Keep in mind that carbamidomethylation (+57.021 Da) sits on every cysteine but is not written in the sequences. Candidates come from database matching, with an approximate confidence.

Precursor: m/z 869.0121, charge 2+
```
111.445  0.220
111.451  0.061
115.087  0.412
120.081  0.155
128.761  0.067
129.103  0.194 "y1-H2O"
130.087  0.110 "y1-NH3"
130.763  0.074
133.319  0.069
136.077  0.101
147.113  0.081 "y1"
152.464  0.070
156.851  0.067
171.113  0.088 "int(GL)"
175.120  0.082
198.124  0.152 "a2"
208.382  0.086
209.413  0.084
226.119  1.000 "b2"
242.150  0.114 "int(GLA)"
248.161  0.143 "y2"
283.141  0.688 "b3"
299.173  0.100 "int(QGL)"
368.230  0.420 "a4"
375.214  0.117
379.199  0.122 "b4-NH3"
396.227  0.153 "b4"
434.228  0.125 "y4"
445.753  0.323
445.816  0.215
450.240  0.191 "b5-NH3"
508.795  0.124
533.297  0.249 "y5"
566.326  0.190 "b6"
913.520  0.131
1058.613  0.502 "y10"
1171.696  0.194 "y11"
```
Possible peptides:
1. PQGLAVLGILIEVGETK (confidence 99%)
Error: +0.7 ppm
Explained intensity: 66%
Protein's organism: Homo sapiens
Neutral mass: 1736.010 Da

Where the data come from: Derived from Homo sapiens. Cleavage enzyme: trypsin. How were the ions fragmented? By HCD.